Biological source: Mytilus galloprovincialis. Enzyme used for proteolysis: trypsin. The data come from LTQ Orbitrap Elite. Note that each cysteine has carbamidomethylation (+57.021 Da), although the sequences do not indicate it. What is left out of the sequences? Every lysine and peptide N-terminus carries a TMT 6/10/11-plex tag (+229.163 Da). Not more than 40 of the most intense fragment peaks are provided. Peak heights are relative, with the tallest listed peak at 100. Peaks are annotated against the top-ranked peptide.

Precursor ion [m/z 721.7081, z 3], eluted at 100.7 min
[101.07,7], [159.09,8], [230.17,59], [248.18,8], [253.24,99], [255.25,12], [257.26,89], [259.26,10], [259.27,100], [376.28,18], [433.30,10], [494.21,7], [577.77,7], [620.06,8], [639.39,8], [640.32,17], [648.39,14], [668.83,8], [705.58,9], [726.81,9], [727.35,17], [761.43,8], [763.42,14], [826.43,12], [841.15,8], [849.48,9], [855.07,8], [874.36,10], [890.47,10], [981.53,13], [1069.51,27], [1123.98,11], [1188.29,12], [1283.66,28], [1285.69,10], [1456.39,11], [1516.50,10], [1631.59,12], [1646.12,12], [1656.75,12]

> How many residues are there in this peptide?
Its length is 16 residues.

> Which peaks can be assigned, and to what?
y1 376.28
y2 433.30
y4 648.39
y5 763.42
y7 981.53
b4 640.32
b5 727.35
b6 826.43
b8 1069.51
Q immonium 101.07
intact tag 230.17

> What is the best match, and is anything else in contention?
{"GHTDSVQDIAFDNTGK": "almost certain, 99%"}

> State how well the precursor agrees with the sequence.
From the calculated m/z, 721.7076, an error of +0.7 ppm follows.

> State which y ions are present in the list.
y1, y2, y4, y5 and y7.

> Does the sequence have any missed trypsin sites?
Missed cleavages: none.